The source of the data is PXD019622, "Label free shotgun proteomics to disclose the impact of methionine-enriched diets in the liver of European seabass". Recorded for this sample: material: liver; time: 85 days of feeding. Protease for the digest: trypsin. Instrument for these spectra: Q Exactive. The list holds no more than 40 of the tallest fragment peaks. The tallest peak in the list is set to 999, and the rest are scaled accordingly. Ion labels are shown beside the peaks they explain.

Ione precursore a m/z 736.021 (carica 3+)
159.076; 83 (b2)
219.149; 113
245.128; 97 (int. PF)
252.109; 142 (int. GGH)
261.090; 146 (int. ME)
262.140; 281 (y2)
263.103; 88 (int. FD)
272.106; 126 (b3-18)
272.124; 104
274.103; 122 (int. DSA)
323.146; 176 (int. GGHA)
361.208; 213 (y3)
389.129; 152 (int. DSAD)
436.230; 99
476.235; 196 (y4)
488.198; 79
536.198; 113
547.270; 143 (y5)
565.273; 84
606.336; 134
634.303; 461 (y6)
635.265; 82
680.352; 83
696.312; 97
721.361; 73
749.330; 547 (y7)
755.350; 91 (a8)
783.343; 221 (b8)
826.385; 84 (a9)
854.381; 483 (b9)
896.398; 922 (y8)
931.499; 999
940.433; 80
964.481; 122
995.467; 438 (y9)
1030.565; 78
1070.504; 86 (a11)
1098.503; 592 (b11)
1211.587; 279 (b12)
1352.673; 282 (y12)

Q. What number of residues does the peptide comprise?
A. A total of 21 residues.

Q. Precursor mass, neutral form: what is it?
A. Subtract 1.00728 from the m/z and multiply the result by 3: 2205.041 Da.

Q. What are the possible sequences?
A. ASMELGGHAPFIVFDSADVDK
P(correct): 99%

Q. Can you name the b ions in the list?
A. b2, b8, b9, b11 and b12.

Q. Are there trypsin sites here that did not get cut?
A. None were missed.